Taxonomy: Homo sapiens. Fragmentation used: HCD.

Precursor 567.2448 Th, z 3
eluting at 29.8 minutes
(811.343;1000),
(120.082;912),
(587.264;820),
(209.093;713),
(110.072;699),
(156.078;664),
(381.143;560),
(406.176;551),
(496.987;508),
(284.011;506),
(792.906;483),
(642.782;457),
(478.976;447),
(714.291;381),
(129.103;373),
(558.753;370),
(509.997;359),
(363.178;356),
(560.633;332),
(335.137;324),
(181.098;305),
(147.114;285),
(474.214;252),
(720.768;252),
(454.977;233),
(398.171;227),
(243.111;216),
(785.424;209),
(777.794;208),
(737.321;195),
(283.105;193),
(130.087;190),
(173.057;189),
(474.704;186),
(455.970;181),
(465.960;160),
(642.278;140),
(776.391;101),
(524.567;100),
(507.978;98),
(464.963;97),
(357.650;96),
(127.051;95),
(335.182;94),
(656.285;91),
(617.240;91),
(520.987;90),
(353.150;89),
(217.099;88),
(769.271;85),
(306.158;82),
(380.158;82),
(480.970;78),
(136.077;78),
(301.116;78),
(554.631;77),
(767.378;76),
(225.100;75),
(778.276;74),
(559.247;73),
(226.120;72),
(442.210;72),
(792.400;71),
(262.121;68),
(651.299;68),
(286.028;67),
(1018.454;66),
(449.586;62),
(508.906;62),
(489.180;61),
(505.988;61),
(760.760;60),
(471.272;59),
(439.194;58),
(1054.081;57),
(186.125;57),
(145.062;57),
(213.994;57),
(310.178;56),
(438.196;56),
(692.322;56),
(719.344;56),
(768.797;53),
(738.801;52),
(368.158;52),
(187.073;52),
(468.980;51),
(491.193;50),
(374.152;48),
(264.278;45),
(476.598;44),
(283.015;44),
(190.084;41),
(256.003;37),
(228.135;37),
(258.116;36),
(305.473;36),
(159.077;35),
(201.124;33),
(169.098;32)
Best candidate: EPGDQGPAHPPGADMSH
Match confidence: 99%
PTMs: none
Molecular formula: C70H102N22O26S
Calculated mass: 1698.7056 Da
Mass error: +4.1 ppm
From protein: Small ribosomal subunit protein uS2m (MRPS2, Q9Y399)
Residues whose order the peaks leave open: E1-P2, G3-D4, P7-A8, G12-A13
Assigned peaks:
- 110.072: immonium H
- 156.078: y1
- 209.093: b2-H2O
- 225.100: y2-H2O
- 226.120: GPA internal
- 243.111: y2
- 301.116: GDQ internal
- 306.158: PAH internal
- 357.650: y7++
- 363.178: GPAH internal
- 374.152: y3
- 381.143: b4-H2O
- 398.171: PGDQ internal
- 406.176: y8++
- 474.704: y9++
- 489.180: y4
- 558.753: y11++
- 587.264: y12++
- 617.240: y6
- 642.782: y13-NH3++
- 651.299: y13++
- 714.291: y7
- 737.321: y15++
- 811.343: y8